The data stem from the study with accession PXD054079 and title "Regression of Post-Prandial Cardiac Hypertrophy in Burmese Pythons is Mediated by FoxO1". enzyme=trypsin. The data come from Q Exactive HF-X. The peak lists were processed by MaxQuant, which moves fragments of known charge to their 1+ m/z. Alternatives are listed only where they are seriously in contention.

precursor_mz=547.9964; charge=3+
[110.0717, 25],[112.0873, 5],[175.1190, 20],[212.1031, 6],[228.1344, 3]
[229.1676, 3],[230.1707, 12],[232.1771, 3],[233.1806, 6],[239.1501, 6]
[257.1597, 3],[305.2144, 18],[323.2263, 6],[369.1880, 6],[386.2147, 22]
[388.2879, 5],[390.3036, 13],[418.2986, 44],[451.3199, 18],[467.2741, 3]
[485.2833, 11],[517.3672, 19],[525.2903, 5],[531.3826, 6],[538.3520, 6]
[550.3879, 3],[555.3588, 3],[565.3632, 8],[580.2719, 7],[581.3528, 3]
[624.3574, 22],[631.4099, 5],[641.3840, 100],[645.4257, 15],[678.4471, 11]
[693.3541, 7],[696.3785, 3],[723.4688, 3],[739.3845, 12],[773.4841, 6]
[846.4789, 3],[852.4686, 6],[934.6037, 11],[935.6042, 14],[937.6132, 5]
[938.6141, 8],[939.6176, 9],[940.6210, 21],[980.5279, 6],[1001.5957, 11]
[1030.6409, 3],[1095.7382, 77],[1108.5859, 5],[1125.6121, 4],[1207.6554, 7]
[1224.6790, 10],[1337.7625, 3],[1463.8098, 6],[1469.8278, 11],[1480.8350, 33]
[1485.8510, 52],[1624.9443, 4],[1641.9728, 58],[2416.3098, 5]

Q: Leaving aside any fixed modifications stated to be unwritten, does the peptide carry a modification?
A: Yes, this peptide has a TMTpro tag on the N-terminus.

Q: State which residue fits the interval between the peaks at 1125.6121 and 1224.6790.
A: Delta = 99.0669; match: valine (V) (residue mass 99.0684).

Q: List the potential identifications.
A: {"(tmtpro)-IVQQLDVRPNR": 0.99}

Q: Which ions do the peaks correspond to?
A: 175.1190 [y1]; 386.2147 [y3]; 641.3840 [y5]; 1125.6121 [y9]; 1224.6790 [y10]; 418.2986 [b1]; 517.3672 [b2]; 645.4257 [b3]; 773.4841 [b4]; 1001.5957 [b6]; 369.1880 [y3-NH3]; 525.2903 [y4-NH3]; 624.3574 [y5-NH3]; 739.3845 [y6-NH3]; 852.4686 [y7-NH3]; 980.5279 [y8-NH3]; 1108.5859 [y9-NH3]; 1207.6554 [y10-NH3]; 390.3036 [a1]; 1641.9728 [parent]; 467.2741 [VRPN internal]; 112.0873 [R-NH3 immonium]; 305.2144 [tag ion]